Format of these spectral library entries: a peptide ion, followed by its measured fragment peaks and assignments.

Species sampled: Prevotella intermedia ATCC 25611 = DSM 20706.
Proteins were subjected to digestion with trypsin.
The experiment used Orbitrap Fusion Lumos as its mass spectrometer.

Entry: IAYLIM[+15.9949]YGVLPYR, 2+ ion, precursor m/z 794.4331
98.642=10
99.201=10
103.142=11
105.443=12
112.996=13
120.080=15
121.081=11
129.102=12
129.803=14
131.624=15
132.123=14
136.075=100 [imm(Y)]
145.972=14
146.146=18
150.652=13
152.071=16
152.120=16
152.592=14
152.854=14
154.128=18
157.133=34 [a_2]
158.995=15
165.608=18
169.831=15
175.119=31 [y_1]
178.242=91
185.128=52 [b_2]
198.546=16
226.910=17
233.886=16
235.107=19
261.125=22
275.176=19
277.154=33
282.145=22
303.169=22
345.943=19
348.191=100 [b_3]
354.974=19
374.208=30 [int. LIM[+15.9949]]
390.237=19 [int. YLI]
418.209=40 [y_3-NH3]
435.235=63 [y_3]
568.261=22
704.409=40 [y_6]
828.512=21
867.473=56 [y_7]
905.192=20
950.509=97 [y_8-CH4SO]
1014.509=53 [y_8]
1063.592=72 [y_9-CH4SO]
1127.592=33 [y_9]
1470.128=21
Confidence: firm, 99%

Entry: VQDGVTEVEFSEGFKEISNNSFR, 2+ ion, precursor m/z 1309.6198
117.102=12
175.118=18 [y_1]
211.107=14 [b_2-NH3]
228.134=44 [b_2]
231.097=19 [int. TE]
244.092=16 [int. QD]
244.129=9
272.124=32 [int. DGV]
301.114=17 [int. QDG]
329.109=10
330.165=21 [int. VTE]
343.161=23 [b_3]
355.161=32
371.192=11
372.187=14 [a_4]
373.171=10 [int. DGVT]
383.155=26 [b_4-NH3]
400.182=46 [b_4]
409.218=12 [y_3]
454.230=14
466.193=17
471.256=25 [a_5]
483.220=15
484.204=30
499.251=14 [b_5]
502.214=14
523.262=20 [y_4]
582.288=11 [b_6-H2O]
583.273=14 [b_6-NH3]
595.236=14
600.298=10 [b_6]
601.284=14
612.263=10
613.250=9
630.273=9
637.304=15 [y_5]
701.348=9 [a_7]
711.331=19 [b_7-H2O]
712.321=14 [b_7-NH3]
724.337=76 [y_6]
729.341=22 [b_7]
730.333=11
828.409=9 [b_8]
831.398=11 [y_14²⁺]
837.420=65 [y_7]
945.455=10 [y_16²⁺]
966.463=65 [y_8]
1060.499=24 [y_18²⁺]
1094.558=52 [y_9]
1138.544=24 [y_20²⁺]
1196.057=11 [y_21²⁺]
1241.625=25 [y_10]
1281.624=11 [y_11-NH3]
1298.648=100 [y_11]
1301.115=21 [precursor-NH3²⁺]
1427.690=45 [y_12]
1497.701=11 [y_13-NH3]
1514.722=98 [y_13]
1644.770=11 [y_14-NH3]
1661.790=79 [y_14]
1772.822=16 [y_15-H2O]
1773.822=21 [y_15-NH3]
1790.832=91 [y_15]
1889.899=43 [y_16]
Confidence: firm, 99%

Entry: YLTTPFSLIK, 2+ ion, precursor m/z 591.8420
86.096=30 [imm(L/I)]
110.071=13
120.080=18 [imm(F)]
129.102=20 [y_1-H2O]
130.086=7 [y_1-NH3]
136.075=100 [imm(Y)]
147.113=14 [y_1]
157.097=4
171.113=4
175.108=3
175.119=7
185.092=12
199.180=4
200.140=3
204.134=3
215.139=6 [int. LT]
216.098=8
228.134=3
233.165=3
245.076=4
245.128=6 [int. PF]
249.160=92 [a_2]
260.197=6 [y_2]
261.159=3
275.175=4
277.155=24 [b_2]
279.098=3
314.150=3 [int. PFS-H2O]
330.145=3
332.160=9 [int. PFS]
352.720=7 [y_6²⁺]
360.192=5 [b_3-H2O]
373.280=4 [y_3]
378.202=4 [b_3]
408.139=3
417.250=4
427.233=7
433.210=3 [int. TPFS]
435.757=4
445.245=12 [int. PFSL]
460.313=10 [y_4]
463.183=9
493.245=7
501.305=3 [y_9-H2O²⁺]
528.283=4
534.304=11
558.329=4 [int. PFSLI]
564.233=3
607.381=3 [y_5]
611.318=8
629.330=7
647.339=4
704.434=47 [y_6]
724.404=3
742.411=5
761.450=2
805.481=20 [y_7]
810.407=3 [b_7]
853.482=3
862.507=3
906.528=52 [y_8]
916.515=3
923.484=3 [b_8]
1019.610=6 [y_9]
Confidence: firm, 99%

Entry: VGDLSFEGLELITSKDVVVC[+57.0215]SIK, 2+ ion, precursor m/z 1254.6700
129.102=11 [a_2]
147.112=17 [y_1]
201.123=10 [int. LS]
235.107=14 [int. SF]
260.197=10 [y_2]
272.124=68 [b_3]
286.139=11 [int. GDL]
300.155=10 [int. EGL]
334.140=9 [int. FEG]
341.146=11
343.143=9
347.229=27 [y_3]
355.161=16
357.213=23 [a_4]
364.151=10 [int. SFE]
373.172=11 [int. GDLS]
385.208=10 [b_4]
413.240=14 [int. GLEL]
454.230=13 [b_5-H2O]
472.240=17 [b_5]
488.214=22
502.230=11
507.260=83 [y_4]
516.245=10
531.279=9
606.328=62 [y_5]
619.309=10 [b_6]
630.346=15
645.288=11
649.283=13
705.396=40 [y_6]
729.414=13
730.341=11 [b_7-H2O]
743.430=9
748.352=13 [b_7]
776.382=12
787.362=11 [b_8-H2O]
804.465=30 [y_7]
805.372=13 [b_8]
842.497=9
881.496=10
889.456=10
890.460=14 [a_9]
900.446=9 [b_9-H2O]
918.457=13 [b_9]
919.489=37 [y_8]
1019.051=9 [y_18²⁺]
1029.490=15 [b_10-H2O]
1047.496=21 [b_10]
1047.592=15 [y_9]
1056.595=9
1089.561=9
1134.618=41 [y_10]
1160.582=17 [b_11]
1235.666=100 [y_11]
1245.650=10 [precursor-H2O²⁺]
1273.665=9 [b_12]
1348.750=64 [y_12]
1461.832=52 [y_13]
1590.876=51 [y_14]
1703.959=13 [y_15]
1704.941=12
1760.979=48 [y_16]
1890.021=23 [y_17]
Confidence: firm, 99%

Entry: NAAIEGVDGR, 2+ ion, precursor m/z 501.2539
84.080=16
85.692=6
86.096=46 [imm(L/I)]
87.055=8 [a_1]
88.039=18 [imm(D)]
110.071=9
112.087=7 [imm(R-NH3)]
113.070=10
129.065=6
129.102=43 [int. GV-CO]
130.086=18
133.061=7
136.075=26
141.066=26
147.112=16
153.802=7
157.097=9 [int. GV]
157.133=16 [int. AI-CO]
158.092=71 [a_2]
169.060=7 [b_2-NH3]
175.119=28 [y_1]
178.242=20
185.091=7
185.128=13 [int. AI]
186.087=96 [b_2]
189.087=10
197.128=7
198.087=9
200.221=6
203.102=6
215.139=11 [int. IE-CO]
217.082=8
222.655=9
229.129=22 [a_3]
232.140=67 [y_2]
240.097=17 [b_3-NH3]
240.134=15
243.134=8 [int. IE]
249.160=9
257.124=75 [b_3]
284.595=6
287.177=53
305.482=6
336.034=6
347.167=10 [y_3]
365.184=7
370.207=7 [b_4]
393.235=12
446.238=7 [y_4]
503.257=79 [y_5]
535.292=7
562.777=7
573.346=6
614.290=12 [y_6-H2O]
627.355=6
632.300=100 [y_6]
655.352=7
664.334=9
687.343=8
745.385=85 [y_7]
816.421=77 [y_8]
897.440=23
919.032=6
985.076=6
Confidence: firm, 99%

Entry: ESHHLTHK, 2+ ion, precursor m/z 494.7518
79.021=27
84.080=39 [imm(K-NH3)]
89.005=7
97.440=8
98.944=6
101.107=12 [imm(K)]
104.179=6
105.370=7
110.071=100 [imm(H)]
110.211=6
129.102=66 [y_1-H2O]
130.086=24 [y_1-NH3]
138.066=11
147.113=45 [y_1]
147.689=8
178.243=12
200.869=7
239.114=10 [int. TH]
240.909=8
266.161=17 [y_2-H2O]
284.172=19 [y_2]
318.120=13
334.189=7
336.130=27 [b_3-H2O]
354.140=13 [b_3]
377.709=10 [y_6-H2O²⁺]
385.220=8 [y_3]
386.714=33 [y_6²⁺]
398.699=8
421.699=14 [b_7²⁺]
430.231=8 [y_7²⁺]
445.195=10
468.229=9
473.191=22 [b_4-H2O]
476.742=26
477.541=8
481.973=7
485.746=68 [precursor-H2O²⁺]
491.200=9 [b_4]
498.304=11 [y_4]
586.274=20 [b_5-H2O]
594.235=7
604.285=18 [b_5]
635.364=29 [y_5]
669.307=17
705.334=11 [b_6]
824.380=13 [b_7-H2O]
842.389=13 [b_7]
Confidence: firm, 99%